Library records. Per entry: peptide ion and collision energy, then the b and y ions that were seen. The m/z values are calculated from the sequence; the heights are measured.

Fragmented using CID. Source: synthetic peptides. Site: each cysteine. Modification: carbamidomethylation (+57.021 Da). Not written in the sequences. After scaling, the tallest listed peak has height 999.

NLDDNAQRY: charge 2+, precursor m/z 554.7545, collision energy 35
182.081 = 40 [y1]
228.134 = 290 [b2]
326.164 = 10 [y5^2]
338.182 = 280 [y2]
343.161 = 60 [b3]
441.191 = 30 [y7^2]
458.188 = 70 [b4]
464.218 = 390 [b8^2]
466.241 = 220 [y3]
497.733 = 110 [y8^2]
537.278 = 420 [y4]
572.231 = 40 [b5]
643.268 = 70 [b6]
651.321 = 130 [y5]
766.348 = 240 [y6]
771.327 = 70 [b7]
881.375 = 999 [y7]
927.428 = 70 [b8]

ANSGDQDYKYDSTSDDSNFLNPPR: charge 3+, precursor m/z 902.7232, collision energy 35
369.224 = 440 [y3]
483.267 = 140 [y4]
573.226 = 10 [b6]
596.352 = 120 [y5]
629.255 = 10 [b11^2]
672.771 = 10 [b12^2]
681.818 = 20 [y12^2]
688.253 = 30 [b7]
725.334 = 20 [y13^2]
743.420 = 70 [y6]
766.810 = 20 [b14^2]
782.847 = 10 [y14^2]
824.324 = 60 [b15^2]
851.317 = 30 [b8]
857.463 = 60 [y7]
864.379 = 20 [y15^2]
881.837 = 60 [b16^2]
925.353 = 10 [b17^2]
928.427 = 30 [y16^2]
944.495 = 40 [y8]
979.412 = 30 [b9]
982.375 = 50 [b18^2]
1009.958 = 20 [y17^2]
1055.909 = 120 [b19^2]
1059.522 = 50 [y9]
1067.472 = 30 [y18^2]
1112.451 = 160 [b20^2]
1131.501 = 30 [y19^2]
1142.475 = 50 [b10]
1169.473 = 999 [b21^2]
1174.549 = 50 [y10]
1189.014 = 10 [y20^2]
1217.999 = 50 [b22^2]
1257.502 = 30 [b11]
1261.041 = 30 [y22^2]
1261.581 = 70 [y11]
1344.534 = 20 [b12]
1445.582 = 20 [b13]

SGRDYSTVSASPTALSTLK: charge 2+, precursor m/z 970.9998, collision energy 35
301.162 = 40 [b3]
361.245 = 110 [y3]
416.189 = 180 [b4]
448.277 = 230 [y4]
459.269 = 10 [y9^2]
512.738 = 10 [b10^2]
538.303 = 30 [y11^2]
556.254 = 20 [b11^2]
561.361 = 160 [y5]
579.252 = 110 [b5]
587.838 = 10 [y12^2]
604.781 = 40 [b12^2]
632.398 = 150 [y6]
638.361 = 30 [y13^2]
655.305 = 50 [b13^2]
666.284 = 140 [b6]
681.877 = 150 [y14^2]
690.823 = 90 [b14^2]
733.445 = 80 [y7]
747.365 = 90 [b15^2]
763.409 = 20 [y15^2]
767.332 = 150 [b7]
790.881 = 30 [b16^2]
830.498 = 629 [y8]
841.405 = 40 [b17^2]
866.400 = 639 [b8]
897.947 = 50 [b18^2]
898.973 = 50 [y17^2]
917.530 = 460 [y9]
927.484 = 50 [y18^2]
953.432 = 619 [b9]
988.567 = 110 [y10]
1024.469 = 649 [b10]
1075.599 = 609 [y11]
1111.501 = 999 [b11]
1174.668 = 140 [y12]
1208.554 = 20 [b12]
1275.715 = 100 [y13]
1309.602 = 170 [b13]
1362.747 = 110 [y14]
1380.639 = 260 [b14]
1493.723 = 460 [b15]
1525.811 = 180 [y15]
1580.755 = 170 [b16]
1640.838 = 60 [y16]
1681.803 = 130 [b17]
1794.887 = 130 [b18]
1796.939 = 30 [y17]